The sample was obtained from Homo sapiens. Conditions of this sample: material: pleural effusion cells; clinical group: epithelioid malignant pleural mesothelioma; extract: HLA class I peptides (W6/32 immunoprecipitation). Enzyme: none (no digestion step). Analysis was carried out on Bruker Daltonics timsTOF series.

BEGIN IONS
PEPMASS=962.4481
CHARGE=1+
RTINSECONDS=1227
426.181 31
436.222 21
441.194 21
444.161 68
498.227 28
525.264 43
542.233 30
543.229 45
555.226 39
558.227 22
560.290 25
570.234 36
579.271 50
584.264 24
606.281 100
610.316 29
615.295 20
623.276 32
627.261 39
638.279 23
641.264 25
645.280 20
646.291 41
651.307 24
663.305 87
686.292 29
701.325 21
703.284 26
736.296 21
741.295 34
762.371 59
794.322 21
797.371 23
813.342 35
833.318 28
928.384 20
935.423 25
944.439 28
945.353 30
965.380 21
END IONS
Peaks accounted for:
606.28  y6+
663.31  y7+
762.37  y8+
525.26  b6+
797.37  b9+
436.22  b5-H2O+
651.31  b8-H2O+
944.44  precursor-H2O+
Proposed peptides: {"AEVGPAGSQF": "confident"}
Modifications: none | Chemical formula: C42H63N11O15 | Calculated monoisotopic mass: 961.4505 Da | Cleavages seen: 5 of 9 | Measured neutral mass: 961.441 Da